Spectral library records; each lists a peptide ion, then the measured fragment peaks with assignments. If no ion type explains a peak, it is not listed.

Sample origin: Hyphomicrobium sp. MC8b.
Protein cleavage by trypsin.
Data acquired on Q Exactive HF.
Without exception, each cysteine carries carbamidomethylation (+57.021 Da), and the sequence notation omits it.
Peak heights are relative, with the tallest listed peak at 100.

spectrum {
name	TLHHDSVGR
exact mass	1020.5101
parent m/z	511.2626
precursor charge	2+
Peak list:
[110.072,100] "imm H"
[670.327,43] "y6"
[418.240,31] "y4"
[533.269,28] "y5"
[335.667,27] "y6(2+)"
[404.196,20] "y7(2+)"
[187.144,20] "a2"
[807.394,11] "y7"
[275.124,9] "int(HH)"
[352.198,9] "b3"
[175.119,9] "y1"
[253.093,7] "int(HD)"
[334.189,6] "b3-H2O"
[247.129,3] "int(HH-CO)"
[215.115,2] "y2-NH3"
[516.246,2] "y5-NH3"
[232.141,2] "y2"
[251.149,2] "int(LH)"
[112.087,2] "imm R-NH3"
[652.310,2] "y6-H2O"
}
How sure: near certain

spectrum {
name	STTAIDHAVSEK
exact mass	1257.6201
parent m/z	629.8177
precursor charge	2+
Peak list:
[129.102,100] "y1-H2O"
[343.161,68] "b4-H2O"
[272.124,57] "b3-H2O"
[785.376,41] "y7"
[161.092,40] "a2"
[147.112,39] "y1"
[898.456,38] "y8"
[171.076,36] "b2-H2O"
[324.130,36] "int(DHA)"
[670.351,34] "y6"
[130.086,33] "y1-NH3"
[363.187,32] "y3"
[189.087,29] "b2"
[462.255,28] "y4"
[533.292,28] "y5"
[423.199,23] "int(DHAV)"
[110.072,23] "imm H"
[969.496,21] "y9"
[258.144,12] "y2-H2O"
}
How sure: near certain

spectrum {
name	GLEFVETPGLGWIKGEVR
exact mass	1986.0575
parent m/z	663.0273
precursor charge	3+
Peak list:
[143.118,100] "a2"
[944.531,68] "y8"
[171.112,67] "b2"
[1211.689,67] "y11"
[606.348,60] "y11(2+)"
[159.091,59] "imm W"
[175.119,45] "y1"
[274.188,45] "y2"
[701.434,35] "y6"
[588.348,34] "y5"
[460.253,32] "y4"
[1114.635,29] "y10"
[155.081,27] "int(PG)"
[219.149,26] "int(FV-CO)"
[300.155,24] "b3"
[249.124,22] "int(EF-CO)"
[887.503,18] "y7"
[229.118,17] "int(VE)"
[277.117,16] "int(EF)"
[201.123,15] "int(VE-CO)"
[268.165,14] "int(PGL)"
[247.145,14] "int(FV)"
[325.188,12] "int(PGLG)"
[1057.605,12] "y9"
[656.872,11] "y12(2+)"
}
How sure: near certain

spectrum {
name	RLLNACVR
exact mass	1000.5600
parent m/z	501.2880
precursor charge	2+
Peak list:
[72.081,100] "imm V"
[492.773,55] "prec-NH3(2+)"
[175.119,49] "y1"
[86.097,36] "imm L/I"
[732.378,25] "y6"
[112.087,23] "imm R-NH3"
[133.043,17] "imm C(cam)"
[845.462,16] "y7"
[568.356,15] "b5"
[158.092,14] "y1-NH3"
[157.108,11] "y1-H2O"
[728.394,10] "b6"
[711.354,10] "b6-NH3"
[540.361,10] "a5"
}
How sure: near certain

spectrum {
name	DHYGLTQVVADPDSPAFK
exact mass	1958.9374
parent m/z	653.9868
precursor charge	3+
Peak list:
[761.382,100] "y7"
[815.366,65] "b7"
[462.272,65] "y4"
[586.261,61] "b5"
[253.093,55] "b2"
[669.299,52] "b6-H2O"
[549.303,45] "y5"
[473.177,37] "b4"
[416.155,34] "b3"
[294.180,32] "y2"
[797.353,32] "b7-H2O"
[914.440,29] "b8"
[947.450,24] "y9"
[169.097,23] "int(PA)"
[300.118,23] "int(PDS)"
[687.307,22] "b6"
[213.087,21] "int(DP)"
[743.368,21] "y7-H2O"
[876.406,20] "y8"
[147.112,18] "y1"
[212.103,18] "int(TQ-H2O)"
[664.331,17] "y6"
[381.194,16] "y7(2+)"
[335.152,15] "b6-H2O(2+)"
[558.268,15] "a5"
[316.165,15] "int(PAF)"
[185.092,13] "int(SP)"
[256.129,13] "int(SPA)"
[230.113,8] "int(TQ)"
[136.076,8] "imm Y"
[282.108,8] "int(PDS-H2O)"
[167.081,8] "int(SP-H2O)"
[468.210,8] "int(PDSPA)"
[141.102,8] "int(PA-CO)"
}
How sure: near certain